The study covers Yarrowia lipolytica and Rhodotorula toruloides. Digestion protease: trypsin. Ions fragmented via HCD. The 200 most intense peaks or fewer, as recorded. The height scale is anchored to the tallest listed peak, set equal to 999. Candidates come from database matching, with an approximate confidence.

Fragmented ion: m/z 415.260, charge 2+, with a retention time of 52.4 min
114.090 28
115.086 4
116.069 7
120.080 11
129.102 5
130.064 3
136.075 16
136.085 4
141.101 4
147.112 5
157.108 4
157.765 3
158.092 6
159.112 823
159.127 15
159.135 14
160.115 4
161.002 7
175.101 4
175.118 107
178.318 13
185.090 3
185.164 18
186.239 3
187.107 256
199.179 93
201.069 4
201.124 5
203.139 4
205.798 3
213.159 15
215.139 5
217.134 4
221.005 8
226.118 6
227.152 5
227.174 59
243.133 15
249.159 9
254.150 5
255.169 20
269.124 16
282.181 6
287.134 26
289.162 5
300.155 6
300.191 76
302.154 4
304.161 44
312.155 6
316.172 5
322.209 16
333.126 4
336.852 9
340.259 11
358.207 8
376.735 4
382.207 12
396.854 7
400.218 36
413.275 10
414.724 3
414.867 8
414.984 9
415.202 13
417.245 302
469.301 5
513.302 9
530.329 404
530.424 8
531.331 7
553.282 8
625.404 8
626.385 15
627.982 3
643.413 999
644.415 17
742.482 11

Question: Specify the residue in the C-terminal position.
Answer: R = arginine.

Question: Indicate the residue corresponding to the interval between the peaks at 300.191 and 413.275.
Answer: The observed gap, 113.084, agrees with the residue mass of leucine or isoleucine (L/I), 113.084.

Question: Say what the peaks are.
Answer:
175.118,y1
304.161,y2
417.245,y3
530.329,y4
643.413,y5
322.209,y5++
742.482,y6
187.107,b2
300.191,b3
413.275,b4
157.108,y1-H2O
158.092,y1-NH3
287.134,y2-NH3
400.218,y3-NH3
513.302,y4-NH3
625.404,y5-H2O
626.385,y5-NH3
282.181,b3-H2O
159.112,a2
185.164,VL-CO internal
199.179,LL-CO internal
213.159,VL internal
215.139,LE-CO internal
227.174,LL internal
243.133,LE internal
340.259,LLL internal
469.301,LLLE internal
160.115,a2 13C
531.331,y4 13C
644.415,y5 13C

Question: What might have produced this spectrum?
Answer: SVLLLER, 0.99

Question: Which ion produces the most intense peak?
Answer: The peak at m/z 643.413 is the ion y5, which here means the last 5 residues (LLLER), charge 1+.

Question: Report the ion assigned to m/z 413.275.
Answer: m/z 413.275 is b4: the first 4 residues (SVLL), charge 1+.